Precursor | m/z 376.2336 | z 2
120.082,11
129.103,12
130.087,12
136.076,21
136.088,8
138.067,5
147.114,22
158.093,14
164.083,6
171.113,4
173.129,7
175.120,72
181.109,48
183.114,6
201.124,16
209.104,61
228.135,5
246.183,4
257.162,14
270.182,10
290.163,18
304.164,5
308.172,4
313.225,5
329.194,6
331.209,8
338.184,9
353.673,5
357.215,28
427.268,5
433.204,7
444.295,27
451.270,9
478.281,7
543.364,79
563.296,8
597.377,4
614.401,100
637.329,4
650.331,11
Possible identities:
1. HAVGLVR | near certain
Mods: none; Calculated mass: 750.4501 Da; Error: +3.4 ppm; Intensity explained: 67%; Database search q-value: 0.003; Measured neutral mass: 750.453 Da; Residues whose order the peaks leave open: G4-L5
Peaks accounted for: y1-NH3 (158.09) | AV internal (171.11) | y1 (175.12) | a2 (181.11) | b2 (209.10) | AVG internal (228.14) | y2-NH3 (257.16) | VGL internal (270.18) | b3-H2O (290.16) | b3 (308.17) | y4-NH3 (427.27) | y4 (444.30) | b5 (478.28) | y5 (543.36) | y6-NH3 (597.38) | y6 (614.40)

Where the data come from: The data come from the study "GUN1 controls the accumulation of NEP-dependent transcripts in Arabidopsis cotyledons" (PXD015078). Sample: Arabidopsis thaliana. Experimental condition: strain: Col-0; genotype: wild type; material: seedlings (cotyledons); treatment: none (no lincomycin); time: 6 days after sowing; extract: soluble protein fraction. Proteolytic enzyme: trypsin. Measurements were performed with Q Exactive as the instrument.